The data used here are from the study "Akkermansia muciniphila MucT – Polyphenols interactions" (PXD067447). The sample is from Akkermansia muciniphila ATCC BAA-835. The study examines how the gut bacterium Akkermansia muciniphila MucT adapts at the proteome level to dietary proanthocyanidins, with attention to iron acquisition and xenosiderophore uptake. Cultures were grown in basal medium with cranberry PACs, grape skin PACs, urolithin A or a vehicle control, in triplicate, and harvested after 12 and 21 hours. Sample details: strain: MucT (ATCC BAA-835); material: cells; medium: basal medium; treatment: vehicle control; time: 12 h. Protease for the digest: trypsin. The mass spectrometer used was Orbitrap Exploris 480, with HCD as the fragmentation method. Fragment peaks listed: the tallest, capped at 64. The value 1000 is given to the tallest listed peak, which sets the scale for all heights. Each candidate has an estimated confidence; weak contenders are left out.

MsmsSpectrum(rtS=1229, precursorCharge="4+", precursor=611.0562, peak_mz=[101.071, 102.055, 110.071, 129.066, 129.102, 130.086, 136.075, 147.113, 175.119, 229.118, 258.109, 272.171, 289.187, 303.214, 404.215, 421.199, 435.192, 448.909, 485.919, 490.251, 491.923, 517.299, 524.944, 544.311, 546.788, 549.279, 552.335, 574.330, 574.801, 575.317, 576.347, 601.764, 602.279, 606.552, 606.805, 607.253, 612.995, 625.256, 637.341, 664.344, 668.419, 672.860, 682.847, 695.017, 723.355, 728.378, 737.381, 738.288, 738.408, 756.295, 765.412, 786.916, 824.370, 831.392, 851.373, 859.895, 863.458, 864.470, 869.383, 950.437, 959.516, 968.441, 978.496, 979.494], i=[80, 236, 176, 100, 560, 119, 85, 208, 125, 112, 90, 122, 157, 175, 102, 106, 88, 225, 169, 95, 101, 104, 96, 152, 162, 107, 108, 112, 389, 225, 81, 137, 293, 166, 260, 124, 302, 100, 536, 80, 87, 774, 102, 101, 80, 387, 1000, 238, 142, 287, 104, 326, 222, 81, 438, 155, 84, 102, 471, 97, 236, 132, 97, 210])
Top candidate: EQTHEMLVEAGEKGQEKIDAAK
P(correct): 99%
PTMs: none | Chemical formula: C102H169N29O38S | Cleavages seen: 14 of 21 | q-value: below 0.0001 | Organism: Akkermansia muciniphila | Residues the ladder does not order: E1-Q2, H4-E5, G11-E12, G14-K17
Fragment ions:
ion	m/z
Imm-Q	101.071
a1	102.055
Imm-H	110.071
int AG	129.066
y1-H2O	129.102
y1-NH3	130.086
y1	147.113
int VE	229.118
b2	258.109
y3	289.187
y4	404.215
b7^2	435.192
y13^3	448.909
y14^3	491.923
y5	517.299
y15^3	524.944
y10^2	544.311
precursor-H2O^4	606.552
precursor-NH3^4	606.805
b5-H2O	607.253
b5	625.256
y12^2	637.341
y13-NH3^2	664.344
y13^2	672.860
y19^3	695.017
y14-H2O^2	728.378
y14^2	737.381
b6-H2O	738.288
b6	756.295
y15^2	786.916
b7-H2O	851.373
b7	869.383
b8-H2O	950.437
y9	959.516
b8	968.441